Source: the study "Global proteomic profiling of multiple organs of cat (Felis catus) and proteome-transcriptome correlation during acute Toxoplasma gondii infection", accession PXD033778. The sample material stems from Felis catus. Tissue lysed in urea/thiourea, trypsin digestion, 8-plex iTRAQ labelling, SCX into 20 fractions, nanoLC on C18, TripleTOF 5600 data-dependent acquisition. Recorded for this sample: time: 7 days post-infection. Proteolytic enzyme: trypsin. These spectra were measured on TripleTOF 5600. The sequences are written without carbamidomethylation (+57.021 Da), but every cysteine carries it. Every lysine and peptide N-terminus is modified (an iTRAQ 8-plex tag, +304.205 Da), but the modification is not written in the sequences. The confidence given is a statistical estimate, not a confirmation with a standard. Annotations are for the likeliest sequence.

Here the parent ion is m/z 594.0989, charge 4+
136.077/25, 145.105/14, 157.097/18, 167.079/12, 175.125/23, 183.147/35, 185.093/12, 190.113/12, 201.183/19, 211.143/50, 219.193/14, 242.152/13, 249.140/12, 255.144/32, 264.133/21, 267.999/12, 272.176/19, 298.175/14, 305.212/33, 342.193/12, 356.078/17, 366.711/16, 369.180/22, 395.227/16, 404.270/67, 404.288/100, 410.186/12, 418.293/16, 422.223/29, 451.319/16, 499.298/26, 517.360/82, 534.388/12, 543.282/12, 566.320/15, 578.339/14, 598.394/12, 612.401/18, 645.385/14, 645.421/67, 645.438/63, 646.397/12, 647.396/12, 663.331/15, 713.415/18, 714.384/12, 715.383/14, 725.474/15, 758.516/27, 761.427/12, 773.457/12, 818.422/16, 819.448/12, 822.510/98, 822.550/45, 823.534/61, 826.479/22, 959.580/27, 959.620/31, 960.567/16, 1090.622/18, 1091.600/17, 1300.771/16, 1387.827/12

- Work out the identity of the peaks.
  272.176 = y2 +PR; 499.298 = y4 +LN; 725.474 = y6 +LI; 822.510 = y7 +P; 959.580 = y8 +H; 1090.622 = y9 +M; 1300.771 = y11 +PI; 404.288 = b1 +V; 517.360 = b2 +I; 645.421 = b3 +Q; 758.516 = b4 +L; 255.144 = y2-NH3; 298.175 = internal-SPI; 395.227 = internal-PSPI; 663.331 = internal-PSPIMH; 305.212 = cleaved tag

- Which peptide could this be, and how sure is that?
  VIQLMPSPIMHPLILNPR (99%)